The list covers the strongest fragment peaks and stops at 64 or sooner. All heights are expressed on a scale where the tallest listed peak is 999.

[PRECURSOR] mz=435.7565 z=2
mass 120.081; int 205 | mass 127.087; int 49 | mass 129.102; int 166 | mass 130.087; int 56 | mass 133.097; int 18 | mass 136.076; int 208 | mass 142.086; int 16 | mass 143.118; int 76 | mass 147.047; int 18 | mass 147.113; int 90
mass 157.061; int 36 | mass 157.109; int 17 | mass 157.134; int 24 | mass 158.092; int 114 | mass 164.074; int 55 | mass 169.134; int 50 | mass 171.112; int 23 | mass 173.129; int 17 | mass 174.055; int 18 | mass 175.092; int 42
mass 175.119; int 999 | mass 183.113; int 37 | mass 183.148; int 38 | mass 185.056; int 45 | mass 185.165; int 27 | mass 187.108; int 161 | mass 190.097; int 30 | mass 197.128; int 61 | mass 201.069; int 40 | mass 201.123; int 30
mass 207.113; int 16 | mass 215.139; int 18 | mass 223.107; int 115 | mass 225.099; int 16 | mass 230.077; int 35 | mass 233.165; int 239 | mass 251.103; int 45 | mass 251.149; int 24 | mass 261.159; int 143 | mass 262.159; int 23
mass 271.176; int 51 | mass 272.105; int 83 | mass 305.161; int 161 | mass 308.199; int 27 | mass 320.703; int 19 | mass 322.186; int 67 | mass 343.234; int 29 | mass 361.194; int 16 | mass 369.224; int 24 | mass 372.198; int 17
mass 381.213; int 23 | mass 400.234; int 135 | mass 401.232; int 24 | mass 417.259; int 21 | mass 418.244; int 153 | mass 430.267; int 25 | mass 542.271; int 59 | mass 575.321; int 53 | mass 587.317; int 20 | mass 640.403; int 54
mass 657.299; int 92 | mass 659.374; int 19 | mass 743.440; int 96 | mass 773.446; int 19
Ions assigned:
120.081 → imm(F)
129.102 → y1-H2O
147.113 → y1
197.128 → b2
130.087 → y1-NH3
575.321 → y5
169.134 → a2
381.213 → y3
773.446 → y7
Best match: PVVPPSFK
Posterior probability: 0.70
Close rivals: something unlisted - 0.30
Precursor neutral mass: 869.498 Da

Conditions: Recorded for this sample: organism: Metallosphaera javensis; material: whole cells; treatment: none (host monoculture). Proteolysis was carried out with trypsin. Spectra were recorded on Orbitrap Exploris 480 using HCD fragmentation.